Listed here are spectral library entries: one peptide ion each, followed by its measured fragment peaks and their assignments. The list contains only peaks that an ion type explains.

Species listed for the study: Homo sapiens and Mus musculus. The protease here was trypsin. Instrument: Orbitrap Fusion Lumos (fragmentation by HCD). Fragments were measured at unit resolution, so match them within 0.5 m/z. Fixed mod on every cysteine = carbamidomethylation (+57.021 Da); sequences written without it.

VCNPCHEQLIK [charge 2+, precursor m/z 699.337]
147.33, 63 y1
232.32, 22 a2
243.30, 15 y2-NH3 or b2-NH3
260.27, 100 y2 or b2
373.57, 31 y3
501.38, 27 y4
570.07, 96 y9(2+) or b9(2+)
626.64, 13 b10(2+)
630.45, 33 y5
649.97, 81 y10(2+)
690.24, 76 precursor-H2O(2+)
767.41, 20 y6
1024.47, 22 y8
1025.36, 18 y8+i
1138.81, 30 y9
Confidence: 0.99

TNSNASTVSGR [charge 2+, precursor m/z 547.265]
175.10, 15 y1
216.28, 19 b2
319.44, 32 y3
488.28, 23 b5
538.21, 100 precursor-H2O(2+)
606.39, 49 y6
607.43, 11 y6+i
677.69, 28 y7
Confidence: 0.99

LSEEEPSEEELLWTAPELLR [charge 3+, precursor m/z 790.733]
159.28, 65 imm. W
173.20, 14 a2
175.27, 12 y1
201.22, 21 b2 or y3(2+)
288.12, 10 y2
314.55, 37 y5(2+)
401.43, 14 y3
459.27, 9 b4
493.47, 28 y8(2+)
570.35, 12 b5-H2O
580.29, 10 b10(2+)
588.31, 33 b5
589.31, 15 b5+i
627.51, 100 y5
628.41, 33 y5+i
693.50, 13 b12(2+)
698.42, 56 y6
726.45, 8 y12-H2O(2+)
784.79, 11 precursor-H2O(3+)
799.48, 58 y7
800.47, 28 y7+i
1159.59, 10 b10
Confidence: 0.99